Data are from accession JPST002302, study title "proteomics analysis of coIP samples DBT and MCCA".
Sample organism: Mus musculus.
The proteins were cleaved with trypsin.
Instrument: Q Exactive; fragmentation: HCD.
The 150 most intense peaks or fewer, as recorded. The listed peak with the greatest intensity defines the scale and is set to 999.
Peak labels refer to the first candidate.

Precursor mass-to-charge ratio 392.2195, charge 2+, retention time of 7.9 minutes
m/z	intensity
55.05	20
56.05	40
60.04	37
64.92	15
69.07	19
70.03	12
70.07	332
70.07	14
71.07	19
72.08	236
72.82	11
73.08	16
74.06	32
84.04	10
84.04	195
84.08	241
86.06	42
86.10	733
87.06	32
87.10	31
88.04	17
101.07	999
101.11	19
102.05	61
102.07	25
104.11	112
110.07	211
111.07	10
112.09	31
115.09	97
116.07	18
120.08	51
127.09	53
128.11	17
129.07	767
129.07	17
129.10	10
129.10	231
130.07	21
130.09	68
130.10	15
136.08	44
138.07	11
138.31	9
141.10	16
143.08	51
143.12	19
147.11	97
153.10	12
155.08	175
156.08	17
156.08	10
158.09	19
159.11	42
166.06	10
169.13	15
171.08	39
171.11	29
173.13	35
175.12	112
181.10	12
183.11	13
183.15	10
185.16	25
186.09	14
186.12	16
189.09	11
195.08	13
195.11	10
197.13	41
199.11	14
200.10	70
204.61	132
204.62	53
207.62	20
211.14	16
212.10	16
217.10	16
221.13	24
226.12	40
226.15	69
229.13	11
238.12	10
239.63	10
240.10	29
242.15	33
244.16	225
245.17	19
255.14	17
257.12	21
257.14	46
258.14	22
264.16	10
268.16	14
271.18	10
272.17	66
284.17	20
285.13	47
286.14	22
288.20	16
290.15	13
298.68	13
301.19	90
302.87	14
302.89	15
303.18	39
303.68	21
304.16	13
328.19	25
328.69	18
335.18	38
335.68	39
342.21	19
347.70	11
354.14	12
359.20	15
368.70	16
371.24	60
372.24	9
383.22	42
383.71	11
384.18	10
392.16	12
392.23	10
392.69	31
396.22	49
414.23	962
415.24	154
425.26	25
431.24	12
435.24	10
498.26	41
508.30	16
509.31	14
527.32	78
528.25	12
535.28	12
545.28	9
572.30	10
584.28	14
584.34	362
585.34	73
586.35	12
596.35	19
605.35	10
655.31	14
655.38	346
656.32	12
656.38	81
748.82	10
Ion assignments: 60.04: imm. S, 70.07: imm. P, 84.04: imm. Q-NH3, 84.08: imm. K-NH3, 86.10: imm. L/I, 87.06: imm. N, 87.10: imm. L/I isotope, 101.07: a1, 101.11: imm. K, 102.07: a1 isotope, 129.10: y1-H2O, 130.09: y1-NH3, 130.10: y1-H2O isotope, 147.11: y1, 226.15: y2-H2O, 242.15: b2, 244.16: y2, 245.17: y2 isotope, 301.19: a3, 328.19: y6++, 328.69: y6++ isotope, 383.22: p-H2O++, 383.71: p-H2O++ isotope, 655.38: y6, 656.38: y6 isotope
Proposed sequence: QLSNPPK, 80%
Measured neutral mass: 782.424 Da